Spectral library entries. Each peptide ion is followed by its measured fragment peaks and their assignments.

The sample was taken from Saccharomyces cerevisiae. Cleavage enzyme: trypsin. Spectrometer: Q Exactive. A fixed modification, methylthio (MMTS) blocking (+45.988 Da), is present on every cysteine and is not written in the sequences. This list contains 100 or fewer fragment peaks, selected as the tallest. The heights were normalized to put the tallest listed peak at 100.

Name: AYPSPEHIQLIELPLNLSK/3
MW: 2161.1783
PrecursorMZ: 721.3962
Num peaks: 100
157.097 26
159.076 67
169.097 21
169.133 17
171.113 8
173.128 12
175.086 19
175.119 36
185.091 30
191.117 25
197.128 12
199.181 12
201.123 13
207.112 97 a2
215.139 15
219.112 85
228.134 13
230.113 8
234.145 16 y2
235.107 20 b2
237.123 17
242.149 7
243.133 14
246.155 8
249.160 12
258.144 14
274.118 12
282.180 7
287.175 7
288.202 14
300.097 7
317.191 18
325.186 17
332.195 22
364.160 7
395.196 22
396.222 19
446.234 31
451.738 20
461.271 7 y4
495.292 21
500.282 7
539.299 19
548.245 17
559.317 41
567.289 13
587.209 8
605.299 7
630.354 58
652.386 17
661.329 21
671.407 88 y6
681.325 30
686.273 18
701.392 95
718.380 7
753.437 25
784.487 27 y7
789.386 16
794.409 27
799.361 27
800.474 42
801.466 33
840.466 61
866.460 7
871.496 20
872.509 38 y15(2+)
881.421 14
882.423 20
902.472 21
913.539 37 y8
923.468 11
929.527 15
960.509 15
964.547 14 y17(2+)
972.537 7
980.561 16
1003.529 100
1011.519 8
1012.510 12
1015.548 12
1018.503 7
1026.625 27 y9
1035.548 14
1059.574 8
1116.607 46
1139.698 13 y10
1144.595 20
1229.695 41
1234.635 7
1250.725 7 y11-NH3
1254.606 7
1257.671 14
1258.678 17
1267.762 18 y11
1283.586 7
1327.648 8
1328.622 7
1335.691 19
1380.839 7 y12
Posterior probability: 90%

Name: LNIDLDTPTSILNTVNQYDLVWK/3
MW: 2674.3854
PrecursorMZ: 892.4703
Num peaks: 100
199.107 5 int TP
200.138 15 a2
201.123 9 int SI
211.108 18 b2-NH3
216.097 8 int NT
225.122 7
228.134 100 b2
229.117 13 int ID
243.108 12 int NQ
243.134 7
244.165 9
250.118 9
268.128 8
288.170 7
296.196 10 int SIL-H2O
297.154 3
298.141 10
311.171 9 int LNT-H2O
314.207 7 int SIL
316.164 9 y2-NH3
329.182 8 int LNT
331.196 8
333.154 4
333.191 65 y2
341.218 11 b3
342.203 16 int IDL
343.160 12 int NID
369.174 8
381.212 8
399.227 7
410.239 4
432.259 22 y3
439.218 11 b4-NH3
445.192 9 int DLDT
456.244 31 b4
457.240 9
482.261 4
512.307 4 int PTSIL
521.196 11 int NQYD
540.259 7
545.343 20 y4
558.279 4
569.326 8 b5
579.277 4
597.284 10
626.347 10 int PTSILN
634.285 10
660.371 16 y5
672.323 4
684.354 8 b6
709.383 7
710.378 10
714.422 3
716.330 8
727.401 4
728.391 4
733.349 12
742.447 16
767.387 7 b7-H2O
768.382 8
785.401 28 b7
813.481 7
823.434 26 y6
825.400 10
835.375 4
843.405 4
900.510 10
934.467 4 y7-NH3
938.469 4
951.491 11 y7
957.509 10
1030.482 7
1034.520 8
1048.522 8
1049.505 4
1052.526 18 b10-H2O
1053.516 10
1065.532 72 y8
1070.530 13 b10
1086.579 7
1127.580 3
1147.573 4 y9-NH3
1164.598 26 y9
1183.612 4 b11
1214.618 4
1215.606 8
1265.638 20 y10
1266.661 14
1342.688 8
1361.680 7 y11-H2O
1362.672 16 y11-NH3
1379.694 30 y11
1406.652 7
1441.739 3
1442.726 7
1475.765 13
1477.743 8
1492.774 13 y12
1675.878 3 y14-NH3
1874.005 4
Posterior probability: 99%

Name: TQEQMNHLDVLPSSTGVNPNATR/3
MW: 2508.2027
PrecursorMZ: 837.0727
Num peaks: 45
175.118 9 y1
185.091 14 int PS
195.076 4
211.143 3 int LP
230.113 25 b2
236.102 3
254.112 10 int PSS-H2O
272.122 2 int PSS
283.141 2 int PNA
337.151 4
355.160 5
359.154 5 b3
501.264 2
540.723 3 b9-NH3(2+)
549.237 17 b9(2+)
558.298 62 y5
579.288 3
582.785 3
591.797 3 y12-H2O(2+)
598.770 3 b10(2+)
600.802 19 y12(2+)
643.304 3
672.340 52 y6
709.394 3
771.405 18 y7
828.431 55 y8
868.365 9
869.358 10 b7
929.476 28 y9
951.462 3
967.426 8
982.432 8 b8
1016.507 35 y10
1097.464 30 b9
1103.535 27 y11
1113.521 3
1164.574 5
1168.536 4 a10
1182.582 11 y12-H2O
1196.532 50 b10
1200.593 100 y12
1282.626 4
1292.588 5 b11-NH3
1309.618 63 b11
1313.675 8 y13
Posterior probability: 99%